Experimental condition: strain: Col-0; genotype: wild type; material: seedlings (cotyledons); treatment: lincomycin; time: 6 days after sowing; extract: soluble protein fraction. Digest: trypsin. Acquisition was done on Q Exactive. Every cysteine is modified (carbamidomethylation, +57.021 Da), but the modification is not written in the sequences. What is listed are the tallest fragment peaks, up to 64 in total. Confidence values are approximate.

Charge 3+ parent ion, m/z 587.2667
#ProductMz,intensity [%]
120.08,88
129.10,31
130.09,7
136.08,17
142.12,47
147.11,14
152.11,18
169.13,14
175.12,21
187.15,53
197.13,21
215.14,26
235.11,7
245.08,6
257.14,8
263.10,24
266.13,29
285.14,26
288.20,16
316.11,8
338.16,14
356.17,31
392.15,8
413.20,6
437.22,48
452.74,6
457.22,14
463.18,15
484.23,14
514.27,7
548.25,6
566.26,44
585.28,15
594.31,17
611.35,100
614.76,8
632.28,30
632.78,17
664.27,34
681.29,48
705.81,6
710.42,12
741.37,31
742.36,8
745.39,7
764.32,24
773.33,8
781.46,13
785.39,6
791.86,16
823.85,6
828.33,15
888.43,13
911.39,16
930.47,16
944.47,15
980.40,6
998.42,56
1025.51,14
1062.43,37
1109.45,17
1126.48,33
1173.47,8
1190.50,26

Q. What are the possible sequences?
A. LTAFHQSFM(ox)DEFRD
Est. probability: 99%

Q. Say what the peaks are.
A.
120.08	Imm-F
187.15	a2
197.13	b2-H2O
215.14	b2
356.17	AFH internal
392.15	DEF internal
413.20	FHQ internal
437.22	y3
457.22	TAFH internal
484.23	AFHQ internal
548.25	y4-H2O
566.26	y4
664.27	y10 2+
681.29	y5
764.32	y12-H2O 2+
773.33	y12 2+
785.39	b7
791.86	y13-CH4SO 2+
823.85	y13 2+
828.33	y6
998.42	y8-CH4SO
1062.43	y8
1126.48	y9-CH4SO
1173.47	y9-NH3
1190.50	y9